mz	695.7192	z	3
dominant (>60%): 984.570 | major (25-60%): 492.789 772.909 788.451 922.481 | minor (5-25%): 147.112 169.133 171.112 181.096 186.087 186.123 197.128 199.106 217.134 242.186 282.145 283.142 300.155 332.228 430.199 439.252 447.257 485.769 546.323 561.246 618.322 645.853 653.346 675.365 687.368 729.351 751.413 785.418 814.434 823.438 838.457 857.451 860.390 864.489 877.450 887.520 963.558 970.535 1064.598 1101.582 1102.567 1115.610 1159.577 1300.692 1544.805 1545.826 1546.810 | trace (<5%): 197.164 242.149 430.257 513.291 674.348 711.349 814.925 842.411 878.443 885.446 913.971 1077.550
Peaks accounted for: y(1) at 147.112 | int PV-CO at 169.133 | int PT-CO at 171.112 | int PT-H2O at 181.096 | int GQ at 186.087 | int GK at 186.123 | int PV at 197.128 | int PT at 199.106 | b(2) at 242.186 | int PTT-H2O at 282.145 | int PTT at 300.155 | y(3) at 332.228 | int PVLE at 439.252 | y(4) at 447.257 | b(9) 2+ at 485.769 | y(9) 2+ at 492.789 | y(5) at 546.323 | int PFGQM at 561.246 | int PVLEVD at 653.346 | y(6) at 675.365 | y(14) 2+ at 772.909 | y(7) at 788.451 | y(15)-H2O 2+ at 814.434 | y(15)-NH3 2+ at 814.925 | y(15) 2+ at 823.438 | b(16) 2+ at 877.450 | y(8) at 887.520 | y(17)-NH3 2+ at 913.971 | y(17) 2+ at 922.481 | b(9) at 970.535 | y(9) at 984.570 | b(10) at 1101.582 | y(10) at 1115.610 | y(12) at 1300.692 | y(14) at 1544.805
Likeliest peptide: IKPTTPFGQMPVLEVDGKK
Chance of being right: 99%
Elemental formula: C95H157N23O27S
Theoretical neutral mass: 2084.1340 Da
Error: +0.8 ppm
Bonds covered: 13 of 18
Source protein: glutathione transferase (100115470, A0A7M7TEH3)
Species: Nasonia vitripennis
Residues the ladder does not order: I1-K2, P3-T4, P6-F7, G8-Q9, G17-K18

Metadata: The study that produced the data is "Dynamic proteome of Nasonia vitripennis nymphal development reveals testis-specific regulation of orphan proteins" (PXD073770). In terms of species, the sample is from Nasonia vitripennis. Proteins were digested with trypsin. Measured on Q Exactive HF.